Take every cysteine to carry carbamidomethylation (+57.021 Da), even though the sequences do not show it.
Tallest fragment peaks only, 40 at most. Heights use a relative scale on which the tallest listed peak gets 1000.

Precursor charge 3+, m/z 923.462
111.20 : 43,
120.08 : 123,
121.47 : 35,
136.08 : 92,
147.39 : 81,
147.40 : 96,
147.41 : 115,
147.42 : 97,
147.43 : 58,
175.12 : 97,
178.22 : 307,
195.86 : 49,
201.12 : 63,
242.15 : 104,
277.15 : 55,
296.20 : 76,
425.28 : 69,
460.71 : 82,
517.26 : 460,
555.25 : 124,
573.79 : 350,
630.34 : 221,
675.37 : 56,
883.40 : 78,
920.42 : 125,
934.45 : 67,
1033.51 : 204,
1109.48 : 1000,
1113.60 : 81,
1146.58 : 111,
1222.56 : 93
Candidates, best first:
1. HSEPQAGVNLLLSSLIPEWQSCFR, good
Formula: C123H190N34O37S; Explained intensity: 68%; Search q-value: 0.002; Precursor neutral mass: 2767.364 Da; Termini: one end was not made by the enzyme; Stretches of unproven order: H1-N9, S13-L15, P17-E18, W19-F23
Ion assignments:
111.20 : 43 "?",
120.08 : 123 "F immonium",
121.47 : 35 "?",
136.08 : 92 "?",
147.39 : 81 "?",
147.40 : 96 "?",
147.41 : 115 "?",
147.42 : 97 "?",
147.43 : 58 "?",
175.12 : 97 "y1",
178.22 : 307 "?",
195.86 : 49 "?",
201.12 : 63 "internal-LS",
242.15 : 104 "?",
277.15 : 55 "?",
296.20 : 76 "?",
425.28 : 69 "?",
460.71 : 82 "b9(2+)",
517.26 : 460 "b10(2+)",
555.25 : 124 "y8(2+)",
573.79 : 350 "b11(2+)",
630.34 : 221 "b12(2+)",
675.37 : 56 "?",
883.40 : 78 "y6",
920.42 : 125 "b9",
934.45 : 67 "?",
1033.51 : 204 "b10",
1109.48 : 1000 "y8",
1113.60 : 81 "?",
1146.58 : 111 "b11",
1222.56 : 93 "y9"

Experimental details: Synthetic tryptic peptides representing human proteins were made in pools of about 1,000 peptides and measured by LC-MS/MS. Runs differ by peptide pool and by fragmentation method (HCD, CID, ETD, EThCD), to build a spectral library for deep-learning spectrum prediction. Conditions of this sample: run type: standard; material: synthetic tryptic peptide pool. Tandem mass spectra were obtained on Orbitrap Fusion ETD by means of HCD fragmentation. Material: synthetic peptides.